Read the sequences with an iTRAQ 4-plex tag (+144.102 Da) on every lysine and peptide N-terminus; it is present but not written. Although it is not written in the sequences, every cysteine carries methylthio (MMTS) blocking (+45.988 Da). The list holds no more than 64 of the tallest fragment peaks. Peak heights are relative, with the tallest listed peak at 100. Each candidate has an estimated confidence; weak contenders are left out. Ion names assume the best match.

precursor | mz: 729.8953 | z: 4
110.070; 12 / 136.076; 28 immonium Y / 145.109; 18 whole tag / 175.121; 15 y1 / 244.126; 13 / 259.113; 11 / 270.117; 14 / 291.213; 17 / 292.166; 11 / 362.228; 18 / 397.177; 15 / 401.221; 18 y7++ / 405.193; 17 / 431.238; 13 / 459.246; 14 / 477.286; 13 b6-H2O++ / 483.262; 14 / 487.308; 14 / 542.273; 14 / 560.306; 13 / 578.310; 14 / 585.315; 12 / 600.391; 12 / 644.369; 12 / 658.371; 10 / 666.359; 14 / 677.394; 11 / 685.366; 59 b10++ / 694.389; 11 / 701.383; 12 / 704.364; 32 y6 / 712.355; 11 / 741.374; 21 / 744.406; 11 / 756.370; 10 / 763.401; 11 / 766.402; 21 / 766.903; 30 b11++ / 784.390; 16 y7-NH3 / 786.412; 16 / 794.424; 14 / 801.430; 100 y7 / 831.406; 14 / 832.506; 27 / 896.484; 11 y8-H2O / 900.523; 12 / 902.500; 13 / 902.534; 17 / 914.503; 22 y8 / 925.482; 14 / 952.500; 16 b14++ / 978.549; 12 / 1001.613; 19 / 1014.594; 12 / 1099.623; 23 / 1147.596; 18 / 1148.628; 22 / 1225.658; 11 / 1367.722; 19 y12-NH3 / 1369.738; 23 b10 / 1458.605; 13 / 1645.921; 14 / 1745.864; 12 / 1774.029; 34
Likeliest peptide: KTRPEAEPGDYLEEVLPPVEFGR
P(correct): 0.90
Other possibilities: -
Modified residues: only the fixed ones | Chemical formula: C126[13C]6H206N32[15N]2O40 | Error: +8.5 ppm | Intensity explained: 37% | Bond coverage: 7 of 22 | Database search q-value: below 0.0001 | Protein match: Transcription termination/antitermination protein NusA (nusA, A0A2W1K6K7) | Measured neutral mass: 2915.552 Da | Residues the ladder does not order: K1-D10, L12-E14, P18-G22

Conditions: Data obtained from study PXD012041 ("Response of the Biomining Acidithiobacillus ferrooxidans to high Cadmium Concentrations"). The specimen is from Acidithiobacillus ferrooxidans ATCC 53993. Experimental condition: strain: ATCC 53993; material: cells; itraq mix: control (114), adapted to 100 mM CdSO4 (115), 60 min shock in 75 mM CdSO4 (116). Protease for the digest: trypsin. Measurements were performed with TripleTOF 5600 as the instrument.